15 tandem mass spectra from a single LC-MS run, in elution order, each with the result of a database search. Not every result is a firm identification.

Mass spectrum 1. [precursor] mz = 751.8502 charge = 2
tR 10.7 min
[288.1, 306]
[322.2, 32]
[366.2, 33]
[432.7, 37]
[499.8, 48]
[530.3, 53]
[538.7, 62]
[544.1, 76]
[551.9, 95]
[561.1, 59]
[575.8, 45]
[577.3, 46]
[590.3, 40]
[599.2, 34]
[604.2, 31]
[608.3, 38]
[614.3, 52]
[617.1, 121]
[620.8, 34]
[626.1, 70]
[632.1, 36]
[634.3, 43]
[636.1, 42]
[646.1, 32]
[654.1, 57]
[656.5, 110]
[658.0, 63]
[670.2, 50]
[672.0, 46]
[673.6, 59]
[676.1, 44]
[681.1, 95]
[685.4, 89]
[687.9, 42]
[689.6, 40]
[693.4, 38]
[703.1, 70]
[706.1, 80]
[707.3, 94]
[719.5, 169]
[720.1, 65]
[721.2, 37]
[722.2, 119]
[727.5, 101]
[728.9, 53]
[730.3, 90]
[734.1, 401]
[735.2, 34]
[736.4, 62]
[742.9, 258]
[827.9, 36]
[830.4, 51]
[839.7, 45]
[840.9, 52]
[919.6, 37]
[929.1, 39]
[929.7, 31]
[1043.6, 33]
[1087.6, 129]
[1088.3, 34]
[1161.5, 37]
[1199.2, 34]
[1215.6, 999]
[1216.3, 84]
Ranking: {"(tmt)-GEQEQQGTQPGD": 0.95}
Fragment matches: b9 at 1215.6 | y3 at 288.1 | precursor-H2O(2+) at 742.9 | y10 or b8 at 1087.6 | b4-NH3 at 656.5 | y7-NH3 at 685.4 | y11 at 1216.3 | y8 at 830.4

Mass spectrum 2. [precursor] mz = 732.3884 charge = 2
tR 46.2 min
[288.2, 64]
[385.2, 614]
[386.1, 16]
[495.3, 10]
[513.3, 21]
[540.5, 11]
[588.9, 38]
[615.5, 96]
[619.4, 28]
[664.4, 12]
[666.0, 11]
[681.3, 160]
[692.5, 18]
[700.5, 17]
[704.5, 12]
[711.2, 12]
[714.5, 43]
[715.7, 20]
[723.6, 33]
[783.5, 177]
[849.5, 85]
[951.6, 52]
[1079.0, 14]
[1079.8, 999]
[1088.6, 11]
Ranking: {"(tmt)-GSLQPAPAQPPGD": 0.90}
Fragment matches: b9 at 1079.8 | y4 at 385.2 | b6 at 783.5 | y7 at 681.3 | b4 at 615.5 | y9 at 849.5 | y3 at 288.2 | b8 at 951.6 | precursor-H2O(2+) at 723.6 | y5 at 513.3 | y4 13C at 386.1

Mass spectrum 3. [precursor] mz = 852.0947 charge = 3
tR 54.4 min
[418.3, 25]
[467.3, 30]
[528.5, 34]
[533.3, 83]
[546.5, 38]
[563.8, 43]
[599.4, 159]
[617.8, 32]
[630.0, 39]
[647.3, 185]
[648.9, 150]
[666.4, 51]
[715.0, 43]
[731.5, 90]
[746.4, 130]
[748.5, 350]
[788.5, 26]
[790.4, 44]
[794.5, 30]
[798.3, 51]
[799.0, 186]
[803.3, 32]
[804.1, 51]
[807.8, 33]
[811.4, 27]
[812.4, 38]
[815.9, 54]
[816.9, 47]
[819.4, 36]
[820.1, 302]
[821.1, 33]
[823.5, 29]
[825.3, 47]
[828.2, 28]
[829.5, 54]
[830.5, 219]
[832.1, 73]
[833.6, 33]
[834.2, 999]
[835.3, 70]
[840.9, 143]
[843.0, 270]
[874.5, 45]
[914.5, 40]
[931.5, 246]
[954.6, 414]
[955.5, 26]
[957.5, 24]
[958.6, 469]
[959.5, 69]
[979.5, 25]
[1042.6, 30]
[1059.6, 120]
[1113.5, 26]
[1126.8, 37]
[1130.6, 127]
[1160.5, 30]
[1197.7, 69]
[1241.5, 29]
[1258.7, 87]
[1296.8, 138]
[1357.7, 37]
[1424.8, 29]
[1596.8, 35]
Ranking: {"(tmt)-TAS(fo)DVVQPAAVQAQGQVNDENR": 0.45, "(tmt)-T(fo)ASDVVQPAAVQAQGQVNDENR": 0.40}
Fragment matches, taking the likeliest candidate: b7 at 958.6 | b17(2+) at 954.6 | b13(2+) at 748.5 | y8 at 931.5 | b6 at 830.5 | y15(2+) at 799.0 | y5 at 647.3 | b10(2+) at 599.4 | b11(2+) at 648.9 | b15(2+) at 840.9 | b11 at 1296.8 | y6 at 746.4 | y10 at 1130.6 | y9 at 1059.6 | b5 at 731.5 | y11 at 1258.7 | y4 at 533.3 | b15-H2O(2+) at 832.1 | b10 at 1197.7 | b7 13C at 959.5 | y7 at 874.5 | y13(2+) at 715.0 | y8-NH3 at 914.5 | y11(2+) at 630.0 | y12 at 1357.7 | b9 at 1126.8 | y15 at 1596.8 | y9-NH3 at 1042.6 | b12 at 1424.8 | y3 at 418.3

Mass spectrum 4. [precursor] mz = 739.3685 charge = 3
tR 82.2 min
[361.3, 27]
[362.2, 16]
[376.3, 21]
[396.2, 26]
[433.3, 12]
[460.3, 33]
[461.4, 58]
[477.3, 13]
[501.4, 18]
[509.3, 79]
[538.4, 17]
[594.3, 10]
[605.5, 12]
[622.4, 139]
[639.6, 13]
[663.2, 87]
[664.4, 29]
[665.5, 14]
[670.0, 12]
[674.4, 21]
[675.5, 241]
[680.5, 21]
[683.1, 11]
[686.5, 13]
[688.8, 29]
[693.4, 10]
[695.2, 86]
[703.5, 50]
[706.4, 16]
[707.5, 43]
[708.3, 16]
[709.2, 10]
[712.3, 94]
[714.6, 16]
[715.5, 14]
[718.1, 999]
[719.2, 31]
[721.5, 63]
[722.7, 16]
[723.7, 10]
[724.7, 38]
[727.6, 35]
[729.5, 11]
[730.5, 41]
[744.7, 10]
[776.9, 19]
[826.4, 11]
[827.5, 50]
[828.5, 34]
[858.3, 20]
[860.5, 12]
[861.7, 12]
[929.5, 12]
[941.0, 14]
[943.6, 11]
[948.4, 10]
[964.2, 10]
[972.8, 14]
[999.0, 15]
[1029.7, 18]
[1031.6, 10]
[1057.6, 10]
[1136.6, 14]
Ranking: {"(tmt)-RLPTPSM(ox)MNDYYAASPR as its M+1 isotope": 0.20, "(tmt)-RLPTPSMM(ox)NDYYAASPR as its M+1 isotope": 0.10}
Fragment matches, taking the likeliest candidate: b10(2+) at 695.2 | y7 at 827.5 | y7 13C at 828.5 | b4-NH3 at 680.5

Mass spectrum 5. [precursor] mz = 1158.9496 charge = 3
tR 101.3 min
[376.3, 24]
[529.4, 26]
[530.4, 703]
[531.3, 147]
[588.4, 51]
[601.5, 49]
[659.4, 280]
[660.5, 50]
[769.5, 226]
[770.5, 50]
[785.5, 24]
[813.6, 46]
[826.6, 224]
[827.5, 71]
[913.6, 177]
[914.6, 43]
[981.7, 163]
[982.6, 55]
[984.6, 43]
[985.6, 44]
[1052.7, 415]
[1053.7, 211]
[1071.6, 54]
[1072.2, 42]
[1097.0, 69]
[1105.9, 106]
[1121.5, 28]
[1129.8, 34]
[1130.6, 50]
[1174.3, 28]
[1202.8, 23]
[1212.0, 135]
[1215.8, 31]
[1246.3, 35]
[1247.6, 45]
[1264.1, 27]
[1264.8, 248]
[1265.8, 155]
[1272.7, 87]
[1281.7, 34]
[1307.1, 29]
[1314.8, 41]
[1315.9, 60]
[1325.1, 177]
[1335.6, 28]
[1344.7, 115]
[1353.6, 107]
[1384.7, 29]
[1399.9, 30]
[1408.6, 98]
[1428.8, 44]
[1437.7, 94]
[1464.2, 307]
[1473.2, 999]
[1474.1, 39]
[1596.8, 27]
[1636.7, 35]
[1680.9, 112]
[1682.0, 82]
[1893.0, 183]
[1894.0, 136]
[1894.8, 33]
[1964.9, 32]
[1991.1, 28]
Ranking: {"(tmt)-VTASAPGPAAPDPPGTGASGATVVSGSASGPAAPGK(tmt) as its M+1 isotope": 0.90}
Fragment matches: b33(2+) at 1473.2 | y3 at 530.4 | b10 at 1052.7 | b33-H2O(2+) at 1464.2 | b5 at 659.4 | b12 at 1264.8 | y6 at 769.5 | y7 at 826.6 | y8 at 913.6 | b29(2+) at 1325.1 | b9 at 981.7 | b12 13C at 1265.8 | y3 13C at 531.3 | y26(2+) at 1212.0 | b30(2+) at 1353.6 | y24(2+) at 1105.9 | y31(2+) at 1408.6 | b32(2+) at 1437.7 | y7 13C at 827.5 | b29-H2O(2+) at 1315.9 | b9 13C at 982.6 | b4 at 588.4 | b5 13C at 660.5 | y6 13C at 770.5 | y4 at 601.5 | b7 at 813.6 | y9 at 984.6 | y8 13C at 914.6 | y13 at 1314.8 | y12 at 1215.8 | y1 at 376.3

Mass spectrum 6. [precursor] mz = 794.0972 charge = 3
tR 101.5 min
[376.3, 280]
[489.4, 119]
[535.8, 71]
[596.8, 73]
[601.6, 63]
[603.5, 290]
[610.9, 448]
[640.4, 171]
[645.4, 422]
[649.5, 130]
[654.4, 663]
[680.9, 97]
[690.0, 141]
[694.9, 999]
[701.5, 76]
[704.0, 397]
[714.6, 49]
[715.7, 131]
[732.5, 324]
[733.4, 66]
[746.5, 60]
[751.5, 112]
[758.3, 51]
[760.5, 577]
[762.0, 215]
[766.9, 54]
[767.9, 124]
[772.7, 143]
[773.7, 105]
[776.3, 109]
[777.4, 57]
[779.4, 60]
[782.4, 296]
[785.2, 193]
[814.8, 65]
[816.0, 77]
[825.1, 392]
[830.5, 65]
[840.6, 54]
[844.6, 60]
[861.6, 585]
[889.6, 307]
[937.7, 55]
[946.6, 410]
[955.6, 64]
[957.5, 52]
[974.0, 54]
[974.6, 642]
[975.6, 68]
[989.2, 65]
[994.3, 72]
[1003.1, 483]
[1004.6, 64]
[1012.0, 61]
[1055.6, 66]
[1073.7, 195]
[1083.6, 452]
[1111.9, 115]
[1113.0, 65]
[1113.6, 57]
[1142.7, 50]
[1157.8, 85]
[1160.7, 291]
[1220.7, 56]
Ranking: {"(tmt)-QLTEED(-h2o)GVHSVIEENIK(tmt)": 0.65, "(tmt)-QLTEE(-h2o)DGVHSVIEENIK(tmt)": 0.15}
Fragment matches, taking the likeliest candidate: b11-H2O(2+) at 694.9 | b10(2+) at 654.4 | y6 at 974.6 | y5 at 861.6 | b12(2+) at 760.5 | b16(2+) at 1003.1 | b8 at 1083.6 | b9(2+) at 610.9 | b10-H2O(2+) at 645.4 | b15(2+) at 946.6 | b11(2+) at 704.0 | b13(2+) at 825.1 | y4 at 732.5 | b14(2+) at 889.6 | y8 at 1160.7 | y3 at 603.5 | y1 at 376.3 | y7 at 1073.7 | y9-H2O(2+) at 640.4 | y10-H2O(2+) at 690.0 | y9(2+) at 649.5 | y2 at 489.4 | b12-H2O(2+) at 751.5 | y12(2+) at 776.3 | b13-H2O(2+) at 816.0 | b4 at 701.5 | y6 13C at 975.6 | y4 13C at 733.4 | b5 at 830.5 | y15(2+) at 955.6 | b9 at 1220.7 | y13(2+) at 840.6 | y8-H2O at 1142.7 | y4-H2O at 714.6

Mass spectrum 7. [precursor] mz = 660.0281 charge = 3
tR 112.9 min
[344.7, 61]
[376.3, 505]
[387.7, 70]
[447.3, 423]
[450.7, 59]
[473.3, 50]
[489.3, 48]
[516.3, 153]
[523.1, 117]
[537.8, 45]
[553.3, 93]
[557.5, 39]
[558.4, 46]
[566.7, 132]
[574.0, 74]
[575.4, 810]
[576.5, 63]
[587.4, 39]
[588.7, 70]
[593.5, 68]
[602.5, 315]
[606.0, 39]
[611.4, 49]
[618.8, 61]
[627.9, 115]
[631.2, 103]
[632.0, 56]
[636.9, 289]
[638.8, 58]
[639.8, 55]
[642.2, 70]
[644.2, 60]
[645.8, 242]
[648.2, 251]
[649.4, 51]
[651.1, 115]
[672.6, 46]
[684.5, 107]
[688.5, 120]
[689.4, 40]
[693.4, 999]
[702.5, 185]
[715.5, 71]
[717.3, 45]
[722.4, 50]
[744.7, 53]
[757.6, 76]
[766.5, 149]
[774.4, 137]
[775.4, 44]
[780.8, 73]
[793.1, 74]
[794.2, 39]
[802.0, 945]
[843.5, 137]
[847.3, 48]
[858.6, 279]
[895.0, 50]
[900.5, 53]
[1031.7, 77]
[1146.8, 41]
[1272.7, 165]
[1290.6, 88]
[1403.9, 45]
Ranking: {"(tmt)-DLSGLQGMN(deam)GSIQAK(tmt)": 0.98}
Fragment matches: b12-H2O(2+) at 693.4 | b14(2+) at 802.0 | y3 at 575.4 | y1 at 376.3 | y2 at 447.3 | b10(2+) at 602.5 | b11-H2O(2+) at 636.9 | b11(2+) at 645.8 | b12(2+) at 702.5 | b11-H2O at 1272.7 | b8(2+) at 516.3 | b13(2+) at 766.5 | b6 at 843.5 | y4 at 688.5 | b11 at 1290.6 | b9(2+) at 574.0 | b5 at 715.5 | y3 13C at 576.5 | y4(2+) at 344.7 | b7(2+) at 450.7 | b7 at 900.5 | y3-NH3 at 558.4 | b12 at 1403.9 | y4 13C at 689.4 | y3-H2O at 557.5

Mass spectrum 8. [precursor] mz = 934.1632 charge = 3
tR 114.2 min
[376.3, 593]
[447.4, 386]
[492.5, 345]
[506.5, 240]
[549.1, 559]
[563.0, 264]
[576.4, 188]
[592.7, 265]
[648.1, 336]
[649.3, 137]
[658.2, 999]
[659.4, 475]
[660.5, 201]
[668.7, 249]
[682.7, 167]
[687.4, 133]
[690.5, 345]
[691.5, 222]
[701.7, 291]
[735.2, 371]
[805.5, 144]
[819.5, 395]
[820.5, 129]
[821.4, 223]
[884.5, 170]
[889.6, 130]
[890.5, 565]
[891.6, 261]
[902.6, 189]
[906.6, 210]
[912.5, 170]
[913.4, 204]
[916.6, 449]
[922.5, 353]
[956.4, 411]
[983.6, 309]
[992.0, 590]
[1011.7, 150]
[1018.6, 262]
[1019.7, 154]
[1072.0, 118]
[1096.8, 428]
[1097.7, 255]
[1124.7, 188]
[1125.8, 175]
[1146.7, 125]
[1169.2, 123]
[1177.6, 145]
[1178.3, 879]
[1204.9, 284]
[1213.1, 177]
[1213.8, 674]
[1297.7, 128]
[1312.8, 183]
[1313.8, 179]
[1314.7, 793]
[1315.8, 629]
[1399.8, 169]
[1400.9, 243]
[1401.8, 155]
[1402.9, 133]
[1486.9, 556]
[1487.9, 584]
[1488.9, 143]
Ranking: {"(tmt)-LGSTAPQVLST(fo)SSPAQQAENEAK(tmt)": 0.30, "(tmt)-LGSTAPQVLS(fo)TSSPAQQAENEAK(tmt)": 0.30, "(tmt)-LGSTAPQVLSTS(fo)SPAQQAENEAK(tmt)": 0.15, "(tmt)-LGS(fo)TAPQVLSTSSPAQQAENEAK(tmt)": 0.05}
Fragment matches, taking the likeliest candidate: y10(2+) at 658.2 | y10 at 1314.7 | y10 13C at 1315.8 | y1 at 376.3 | b13 13C at 1487.9 | y6 at 890.5 | b13 at 1486.9 | b5 at 659.4 | b9 at 1096.8 | b17(2+) at 956.4 | y5 at 819.5 | y2 at 447.4 | b13-H2O(2+) at 735.2 | y4 at 690.5 | b11-H2O(2+) at 648.1 | b8 at 983.6 | y11(2+) at 701.7 | y7 at 1018.6 | y6 13C at 891.6 | b9 13C at 1097.7 | b5 13C at 660.5 | y3 at 576.4 | b11 at 1312.8 | b11 13C at 1313.8 | b22(2+) at 1213.1 | b7 at 884.5 | b12 at 1399.8 | y7 13C at 1019.7 | b21(2+) at 1177.6 | y5 13C at 820.5 | y10-NH3 at 1297.7 | y8 at 1146.7 | y18(2+) at 1072.0

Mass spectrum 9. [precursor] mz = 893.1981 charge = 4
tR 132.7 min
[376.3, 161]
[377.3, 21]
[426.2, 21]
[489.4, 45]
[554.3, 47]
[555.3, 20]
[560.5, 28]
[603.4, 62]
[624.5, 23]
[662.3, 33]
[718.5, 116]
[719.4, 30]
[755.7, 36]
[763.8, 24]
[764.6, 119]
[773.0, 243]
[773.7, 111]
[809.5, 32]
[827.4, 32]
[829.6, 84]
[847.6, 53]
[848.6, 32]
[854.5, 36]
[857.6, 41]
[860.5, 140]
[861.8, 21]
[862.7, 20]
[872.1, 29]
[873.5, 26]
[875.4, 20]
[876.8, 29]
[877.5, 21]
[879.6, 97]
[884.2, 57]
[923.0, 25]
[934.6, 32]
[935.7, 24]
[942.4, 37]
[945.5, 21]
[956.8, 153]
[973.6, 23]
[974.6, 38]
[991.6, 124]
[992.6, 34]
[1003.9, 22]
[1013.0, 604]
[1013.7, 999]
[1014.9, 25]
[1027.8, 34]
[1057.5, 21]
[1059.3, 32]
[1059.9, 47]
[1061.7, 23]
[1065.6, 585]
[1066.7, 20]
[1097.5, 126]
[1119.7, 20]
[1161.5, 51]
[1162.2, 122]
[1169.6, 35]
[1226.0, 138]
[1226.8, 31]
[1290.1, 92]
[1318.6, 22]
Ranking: {"(tmt)-ADDMPPVQGTVAEHSFLPAEQQGSEDNLK(tmt) as its M+1 isotope": 0.95}
Fragment matches: b17(2+) at 1013.0 | b8-H2O at 1065.6 | y12(2+) at 773.0 | y1 at 376.3 | b16(2+) at 956.8 | b21(2+) at 1226.0 | b19(2+) at 1097.5 | y7 at 991.6 | y4 at 718.5 | b22(2+) at 1290.1 | y3 at 603.4 | y5 at 847.6 | y2 at 489.4 | y7 13C at 992.6 | b4 at 662.3 | y5 13C at 848.6 | y6 at 934.6 | y4 13C at 719.4 | y6 13C at 935.7 | b18(2+) at 1061.7 | y7-H2O at 973.6 | y1 13C at 377.3 | b8-H2O 13C at 1066.7 | y8 at 1119.7

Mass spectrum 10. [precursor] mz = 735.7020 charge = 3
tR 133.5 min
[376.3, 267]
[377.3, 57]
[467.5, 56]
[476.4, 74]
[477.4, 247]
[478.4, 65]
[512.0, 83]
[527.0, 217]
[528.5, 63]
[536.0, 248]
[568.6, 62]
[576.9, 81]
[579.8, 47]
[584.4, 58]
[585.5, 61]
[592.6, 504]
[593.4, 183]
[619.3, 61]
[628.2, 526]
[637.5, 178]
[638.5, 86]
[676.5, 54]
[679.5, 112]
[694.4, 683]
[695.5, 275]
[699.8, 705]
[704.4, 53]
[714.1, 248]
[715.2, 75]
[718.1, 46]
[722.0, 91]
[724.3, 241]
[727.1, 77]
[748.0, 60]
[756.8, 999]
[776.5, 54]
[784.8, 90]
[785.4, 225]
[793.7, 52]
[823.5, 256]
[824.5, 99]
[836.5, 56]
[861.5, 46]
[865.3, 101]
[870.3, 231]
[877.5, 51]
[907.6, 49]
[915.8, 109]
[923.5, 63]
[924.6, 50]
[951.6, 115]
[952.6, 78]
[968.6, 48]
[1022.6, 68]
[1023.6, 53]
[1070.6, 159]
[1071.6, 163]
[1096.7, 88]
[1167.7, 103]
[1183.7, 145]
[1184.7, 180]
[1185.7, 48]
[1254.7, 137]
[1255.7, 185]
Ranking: {"(tmt)-TSDFNT(fo)FLAQEGC(cam)TK(tmt)": 0.30, "(tmt)-TS(fo)DFNTFLAQEGC(cam)TK(tmt)": 0.30, "(tmt)-T(fo)SDFNTFLAQEGC(cam)TK(tmt)": 0.25}
Fragment matches, taking the likeliest candidate: b11(2+) at 756.8 | y4 at 694.4 | b9(2+) at 628.2 | b8(2+) at 592.6 | y4 13C at 695.5 | y1 at 376.3 | y5 at 823.5 | b7(2+) at 536.0 | y2 at 477.4 | b7-H2O(2+) at 527.0 | y3 at 637.5 | b7 at 1070.6 | b8 at 1183.7 | b9 at 1254.7 | y6 at 951.6 | b14(2+) at 915.8 | b13(2+) at 865.3 | y5 13C at 824.5 | b12(2+) at 784.8 | y3 13C at 638.5 | y7(2+) at 512.0 | y6 13C at 952.6 | y6(2+) at 476.4 | y7 at 1022.6 | y2 13C at 478.4 | b6 at 923.5 | y8(2+) at 568.6 | y1 13C at 377.3 | y4-H2O at 676.5 | y7 13C at 1023.6

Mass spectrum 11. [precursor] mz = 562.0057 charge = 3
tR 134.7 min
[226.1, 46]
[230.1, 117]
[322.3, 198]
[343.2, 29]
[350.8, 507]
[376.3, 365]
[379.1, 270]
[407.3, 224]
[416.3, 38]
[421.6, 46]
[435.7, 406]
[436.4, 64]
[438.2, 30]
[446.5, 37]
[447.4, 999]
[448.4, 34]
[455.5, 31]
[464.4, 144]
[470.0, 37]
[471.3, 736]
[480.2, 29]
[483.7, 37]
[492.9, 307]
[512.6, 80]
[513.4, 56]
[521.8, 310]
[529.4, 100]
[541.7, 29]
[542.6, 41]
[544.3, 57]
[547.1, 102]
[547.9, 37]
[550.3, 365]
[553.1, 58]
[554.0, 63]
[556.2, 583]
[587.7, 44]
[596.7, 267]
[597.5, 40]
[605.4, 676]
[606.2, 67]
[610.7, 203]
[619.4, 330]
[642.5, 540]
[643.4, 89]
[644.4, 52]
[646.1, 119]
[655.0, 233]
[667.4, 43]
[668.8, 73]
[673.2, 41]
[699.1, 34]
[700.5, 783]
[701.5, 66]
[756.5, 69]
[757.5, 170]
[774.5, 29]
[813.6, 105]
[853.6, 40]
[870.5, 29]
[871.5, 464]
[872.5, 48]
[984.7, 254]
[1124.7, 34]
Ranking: {"(tmt)-LREQGGAVLRQAR as its M+1 isotope": 0.98}
Fragment matches: a2 or b7(2+) at 471.3 | y8(2+) or b6(2+) at 435.7 | b4(2+) at 379.1 | y7(2+) or b5(2+) at 407.3 | y5(2+) at 322.3 | y9(2+) at 464.4 | y7 or b5 at 813.6 | b4 at 756.5 | b1 at 343.2

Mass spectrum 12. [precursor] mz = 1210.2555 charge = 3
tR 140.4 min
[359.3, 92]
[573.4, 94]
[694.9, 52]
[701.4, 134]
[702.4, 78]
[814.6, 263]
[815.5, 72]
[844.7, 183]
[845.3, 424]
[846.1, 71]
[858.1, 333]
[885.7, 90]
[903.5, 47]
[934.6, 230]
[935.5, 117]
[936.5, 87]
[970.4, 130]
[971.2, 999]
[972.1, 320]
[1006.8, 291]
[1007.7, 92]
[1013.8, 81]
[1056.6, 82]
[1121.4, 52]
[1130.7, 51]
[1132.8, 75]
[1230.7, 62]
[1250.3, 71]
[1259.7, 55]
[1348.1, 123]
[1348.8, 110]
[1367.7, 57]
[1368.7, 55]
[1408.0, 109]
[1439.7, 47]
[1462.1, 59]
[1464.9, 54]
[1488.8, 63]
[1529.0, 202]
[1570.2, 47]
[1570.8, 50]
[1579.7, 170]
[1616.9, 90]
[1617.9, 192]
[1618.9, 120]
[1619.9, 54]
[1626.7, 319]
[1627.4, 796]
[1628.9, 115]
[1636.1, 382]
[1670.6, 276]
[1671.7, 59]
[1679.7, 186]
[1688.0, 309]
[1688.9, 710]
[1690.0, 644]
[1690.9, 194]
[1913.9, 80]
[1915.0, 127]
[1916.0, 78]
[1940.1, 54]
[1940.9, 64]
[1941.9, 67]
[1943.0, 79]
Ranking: {"(tmt)-EPSYPMPVQETQAPESPGEN(deam)SEQALQTLSPR as its M+1 isotope": 0.40, "(tmt)-EPSYPMPVQETQAPESPGENSEQALQTLSPR as its M+2 isotope": 0.25, "(tmt)-EPSYPMPVQETQAPESPGENSEQ(deam)ALQTLSPR as its M+1 isotope": 0.10}
Fragment matches, taking the likeliest candidate: y18(2+) at 971.2 | y16(2+) at 858.1 | b28-H2O(2+) or y30-H2O(2+) at 1626.7 | b13 at 1688.0 | y19(2+) at 1006.8 | y7 at 814.6 | b6 at 934.6 | b13(2+) at 844.7 | y6 at 701.4 | y25(2+) at 1348.1 | b6 13C at 935.5 | b24(2+) at 1408.0 | y5 at 573.4 | y3 or b1 at 359.3 | b12 at 1616.9 | y8 at 885.7 | y9 at 1013.8 | b15 at 1913.9 | y6 13C at 702.4 | y7 13C at 815.5 | b11 at 1488.8 | a9 at 1230.7 | y21(2+) at 1121.4 | b8 at 1130.7

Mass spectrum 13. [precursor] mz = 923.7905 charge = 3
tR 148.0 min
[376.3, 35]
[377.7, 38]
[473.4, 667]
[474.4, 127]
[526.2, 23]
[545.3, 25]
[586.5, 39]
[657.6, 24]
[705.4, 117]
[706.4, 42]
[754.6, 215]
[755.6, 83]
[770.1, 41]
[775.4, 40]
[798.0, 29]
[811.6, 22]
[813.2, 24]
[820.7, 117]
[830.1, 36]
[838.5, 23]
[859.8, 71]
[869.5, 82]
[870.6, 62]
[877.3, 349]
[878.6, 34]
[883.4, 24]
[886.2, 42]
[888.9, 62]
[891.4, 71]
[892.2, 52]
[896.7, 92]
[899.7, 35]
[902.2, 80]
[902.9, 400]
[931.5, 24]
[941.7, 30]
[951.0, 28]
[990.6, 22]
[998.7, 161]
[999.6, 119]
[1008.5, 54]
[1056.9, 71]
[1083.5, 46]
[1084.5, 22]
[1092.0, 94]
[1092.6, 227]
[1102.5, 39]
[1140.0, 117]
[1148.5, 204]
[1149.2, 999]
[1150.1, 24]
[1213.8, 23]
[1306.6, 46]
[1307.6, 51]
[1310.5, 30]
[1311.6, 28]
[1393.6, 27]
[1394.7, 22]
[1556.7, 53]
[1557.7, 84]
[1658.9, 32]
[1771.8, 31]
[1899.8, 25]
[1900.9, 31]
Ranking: {"(tmt)-EDAC(cam)PEGN(deam)GFSYTIEDPALPK(tmt)": 0.90}
Fragment matches: y2 at 473.4 | b14-H2O(2+) at 877.3 | b18(2+) at 1092.6 | y5 at 754.6 | y19(2+) at 1148.5 | y7 at 998.7 | y7 13C at 999.6 | b4 at 705.4 | b13-H2O(2+) at 820.7 | b12 at 1557.7 | y5 13C at 755.6 | y6 at 869.5 | b16(2+) at 1008.5 | b10 at 1307.6 | b18-H2O(2+) at 1083.5 | b4 13C at 706.4 | y3 at 586.5 | b13(2+) at 830.1 | y1 at 376.3 | b13 at 1658.9 | b14 at 1771.8 | b15(2+) at 951.0 | b3 at 545.3 | y4 at 657.6 | b6 at 931.5 | b11 at 1394.7

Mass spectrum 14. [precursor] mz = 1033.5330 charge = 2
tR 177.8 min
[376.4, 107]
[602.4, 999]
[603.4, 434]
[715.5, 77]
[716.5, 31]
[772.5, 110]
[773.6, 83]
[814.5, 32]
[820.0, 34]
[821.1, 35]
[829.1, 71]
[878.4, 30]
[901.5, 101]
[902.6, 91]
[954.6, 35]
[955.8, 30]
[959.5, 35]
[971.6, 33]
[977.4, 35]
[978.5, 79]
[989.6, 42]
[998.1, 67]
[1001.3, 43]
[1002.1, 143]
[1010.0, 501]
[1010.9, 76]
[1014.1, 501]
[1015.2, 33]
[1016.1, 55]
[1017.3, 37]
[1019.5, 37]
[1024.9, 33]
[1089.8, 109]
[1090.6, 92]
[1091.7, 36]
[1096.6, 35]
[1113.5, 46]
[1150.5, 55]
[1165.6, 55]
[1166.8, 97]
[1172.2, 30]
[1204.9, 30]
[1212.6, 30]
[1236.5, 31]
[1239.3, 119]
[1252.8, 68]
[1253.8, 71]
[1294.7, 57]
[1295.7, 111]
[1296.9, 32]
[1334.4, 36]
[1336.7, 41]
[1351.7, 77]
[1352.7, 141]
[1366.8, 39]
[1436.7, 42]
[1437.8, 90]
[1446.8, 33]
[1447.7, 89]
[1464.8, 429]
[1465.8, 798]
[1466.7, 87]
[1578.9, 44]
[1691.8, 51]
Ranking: {"TDIELEIYGMEGIPEK(tmt)": 0.85}
Fragment matches: y3 at 602.4 | y3 13C at 603.4 | b13 at 1464.8 | y5 at 772.5 | y8 at 1089.8 | y1 at 376.4 | y6 at 901.5 | y8 13C at 1090.6 | y4 at 715.5 | b12 at 1351.7 | y9 at 1252.8 | b11 at 1294.7 | b10 at 1165.6 | b8 at 977.4 | b8-H2O at 959.5 | b13-H2O at 1446.8 | b7 at 814.5 | y4 13C at 716.5

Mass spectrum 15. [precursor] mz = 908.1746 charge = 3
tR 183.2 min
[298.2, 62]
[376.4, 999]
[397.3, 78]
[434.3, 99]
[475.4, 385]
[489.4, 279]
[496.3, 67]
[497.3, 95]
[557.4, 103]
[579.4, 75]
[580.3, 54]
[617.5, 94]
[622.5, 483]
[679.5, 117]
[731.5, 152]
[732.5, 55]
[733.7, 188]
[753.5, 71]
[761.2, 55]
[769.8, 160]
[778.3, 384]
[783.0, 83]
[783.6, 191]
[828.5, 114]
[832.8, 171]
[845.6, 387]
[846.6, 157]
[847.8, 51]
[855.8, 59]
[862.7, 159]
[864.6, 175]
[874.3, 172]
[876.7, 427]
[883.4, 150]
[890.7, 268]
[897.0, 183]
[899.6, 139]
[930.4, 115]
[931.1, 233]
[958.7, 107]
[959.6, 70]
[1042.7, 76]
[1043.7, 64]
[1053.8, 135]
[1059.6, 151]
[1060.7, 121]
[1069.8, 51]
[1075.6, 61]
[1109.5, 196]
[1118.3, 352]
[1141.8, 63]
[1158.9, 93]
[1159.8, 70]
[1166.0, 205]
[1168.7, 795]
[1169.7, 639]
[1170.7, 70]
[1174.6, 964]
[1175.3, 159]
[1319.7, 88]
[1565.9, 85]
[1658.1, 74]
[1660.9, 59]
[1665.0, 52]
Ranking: {"(tmt)-VLN(deam)GPEGDGVPEAVVTLNNQIK(tmt)": 0.90}
Fragment matches: y1 at 376.4 | b21(2+) at 1174.6 | b10 at 1168.7 | b10 13C at 1169.7 | y5 at 845.6 | y12(2+) at 778.3 | y2 at 489.4 | b13(2+) at 733.7 | b16-H2O(2+) at 874.3 | b15(2+) at 832.8 | y5 13C at 846.6 | y4 at 731.5 | y7 at 1059.6 | b16(2+) at 883.4 | b19(2+) at 1053.8 | y7 13C at 1060.7 | y5-NH3 at 828.5 | y6 at 958.7 | b3 at 557.4 | y3 at 617.5 | y8 at 1158.9 | b14(2+) at 783.0 | y7-NH3 at 1042.7 | y6 13C at 959.6 | y8 13C at 1159.8 | y4 13C at 732.5 | b9 at 1069.8

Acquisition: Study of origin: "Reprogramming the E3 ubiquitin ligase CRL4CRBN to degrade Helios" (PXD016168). Sample species: Homo sapiens. Sample conditions: run type: fraction series; strain: Jurkat; material: cells; health: T-cell acute lymphoblastic leukemia cell line; time: 4 hours; tmt channels: vehicle (DMSO) x3, ALV1 1 µM, ALV2 1 µM; fraction: 12. enzyme=trypsin. Spectra from Orbitrap Fusion Lumos, fragmentation method CID. Fragment tolerance: 0.5 m/z.